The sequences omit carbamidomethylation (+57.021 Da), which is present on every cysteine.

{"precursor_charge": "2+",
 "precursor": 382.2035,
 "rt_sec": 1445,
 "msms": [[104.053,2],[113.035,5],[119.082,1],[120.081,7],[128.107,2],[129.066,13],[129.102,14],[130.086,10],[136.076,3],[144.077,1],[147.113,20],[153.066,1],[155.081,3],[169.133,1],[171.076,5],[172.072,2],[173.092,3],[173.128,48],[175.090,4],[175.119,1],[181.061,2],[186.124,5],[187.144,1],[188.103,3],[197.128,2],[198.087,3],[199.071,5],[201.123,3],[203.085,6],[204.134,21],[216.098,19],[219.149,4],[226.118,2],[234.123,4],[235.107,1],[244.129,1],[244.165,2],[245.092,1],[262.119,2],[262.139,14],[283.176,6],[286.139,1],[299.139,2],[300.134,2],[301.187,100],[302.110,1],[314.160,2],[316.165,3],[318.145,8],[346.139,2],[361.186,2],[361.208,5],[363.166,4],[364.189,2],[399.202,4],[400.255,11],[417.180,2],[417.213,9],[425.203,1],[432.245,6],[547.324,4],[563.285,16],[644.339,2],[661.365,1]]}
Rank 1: SIMAVDK (confidence 0.99)
Modified residues: none | Chemical formula: C32H58N8O11S | Precursor error: -2.8 ppm | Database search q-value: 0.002 | Observed mass: 762.392 Da | Residues the ladder does not order: S1-I2
Peak identities: 147.113 = y1+ +K, 262.139 = y2+ +D, 361.208 = y3+ +V, 432.245 = y4+ +A, 563.285 = y5+ +M, 201.123 = b2+ +SI, 129.102 = y1-H2O+, 130.086 = y1-NH3+, 244.129 = y2-H2O+, 173.128 = a2+, 286.139 = AVD internal, 417.180 = MAVD internal, 104.053 = immonium M

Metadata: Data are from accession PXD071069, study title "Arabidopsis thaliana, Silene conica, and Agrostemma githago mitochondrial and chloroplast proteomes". Recorded for this sample: organism: Arabidopsis thaliana; strain: Col-0; material: purified chloroplasts from rosette leaves; time: about 9 weeks after sowing; medium: potting mix, short day (10 h light); extract: PreOmics iST lysis, S-trap tryptic digest. Protein cleavage by trypsin. Acquired on Q Exactive HF with HCD.